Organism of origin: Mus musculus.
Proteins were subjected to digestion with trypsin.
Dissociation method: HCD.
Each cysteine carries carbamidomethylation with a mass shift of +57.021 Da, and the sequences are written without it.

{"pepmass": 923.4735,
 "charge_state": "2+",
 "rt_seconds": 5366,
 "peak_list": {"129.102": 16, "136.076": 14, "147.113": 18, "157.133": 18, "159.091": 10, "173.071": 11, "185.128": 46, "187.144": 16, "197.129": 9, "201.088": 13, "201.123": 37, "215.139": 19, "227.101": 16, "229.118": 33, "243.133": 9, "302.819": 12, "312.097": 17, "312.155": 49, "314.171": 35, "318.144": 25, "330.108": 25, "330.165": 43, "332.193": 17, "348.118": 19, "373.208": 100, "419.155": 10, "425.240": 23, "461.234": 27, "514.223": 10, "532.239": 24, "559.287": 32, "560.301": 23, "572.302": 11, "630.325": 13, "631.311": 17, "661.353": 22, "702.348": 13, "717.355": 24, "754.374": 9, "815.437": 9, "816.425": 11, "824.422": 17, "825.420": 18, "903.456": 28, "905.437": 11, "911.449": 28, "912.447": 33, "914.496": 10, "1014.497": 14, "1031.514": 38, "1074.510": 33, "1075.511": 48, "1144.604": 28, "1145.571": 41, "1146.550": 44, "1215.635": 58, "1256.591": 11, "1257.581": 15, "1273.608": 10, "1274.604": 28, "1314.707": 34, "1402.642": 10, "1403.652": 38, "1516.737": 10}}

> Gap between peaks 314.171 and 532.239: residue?
The match is tryptophan (W) with dioxidation: gap 218.068, residue mass 218.069.

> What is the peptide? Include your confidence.
LAEW[Dioxidation]VAIQSVSAWPEK (highly likely)

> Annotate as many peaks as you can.
- 129.102: y1-H2O
- 147.113: y1
- 157.133: a2
- 159.091: imm(W)
- 185.128: b2
- 314.171: b3
- 373.208: y3
- 419.155: internal AEW[Dioxidation]
- 532.239: b4
- 559.287: y4
- 630.325: y5
- 631.311: b5
- 702.348: b6
- 717.355: y6
- 815.437: b7
- 816.425: y7
- 903.456: y8
- 1014.497: y9-NH3
- 1031.514: y9
- 1144.604: y10
- 1215.635: y11
- 1314.707: y12

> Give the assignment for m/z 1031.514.
mz=1031.514; ion=y9; description=the last 9 residues (QSVSAWPEK), charge 1+

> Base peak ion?
m/z 373.208 is y3: the last 3 residues (PEK), charge 1+.

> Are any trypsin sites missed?
No, none.